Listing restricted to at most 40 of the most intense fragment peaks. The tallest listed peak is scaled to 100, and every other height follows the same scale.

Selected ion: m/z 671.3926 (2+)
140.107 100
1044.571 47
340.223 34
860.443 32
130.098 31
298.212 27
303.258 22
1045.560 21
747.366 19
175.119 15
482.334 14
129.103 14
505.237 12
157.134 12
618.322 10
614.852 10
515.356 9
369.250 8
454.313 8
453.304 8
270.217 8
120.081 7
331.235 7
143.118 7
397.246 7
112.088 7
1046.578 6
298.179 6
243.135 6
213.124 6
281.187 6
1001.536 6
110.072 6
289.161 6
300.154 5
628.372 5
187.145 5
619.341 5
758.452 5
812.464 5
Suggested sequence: LK[Propionyl]K[Propionyl]LELSENR [0.90]
PTMs: propionylation on K2 and propionylation on K3 | Monoisotopic mass: 1340.7664 Da | Error: +3.2 ppm | Share of listed intensity explained: 37% | Backbone bonds with an ion: 8 of 9 | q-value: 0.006 | Species: Homo sapiens | Order taken from the database: S7-E8
Annotation:
immonium R-NH3 112.088
y1 175.119
a2 270.217
b2-NH3 281.187
y2 289.161
b2 298.212
b3 482.334
y4 505.237
y9 2+ 614.852
y5 618.322
y6 747.366
y7 860.443
y8 1044.571

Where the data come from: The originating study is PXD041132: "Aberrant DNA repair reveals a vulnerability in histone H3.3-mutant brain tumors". Organism: Homo sapiens. Proteolysis: trypsin. Measured on Q Exactive HF (HCD).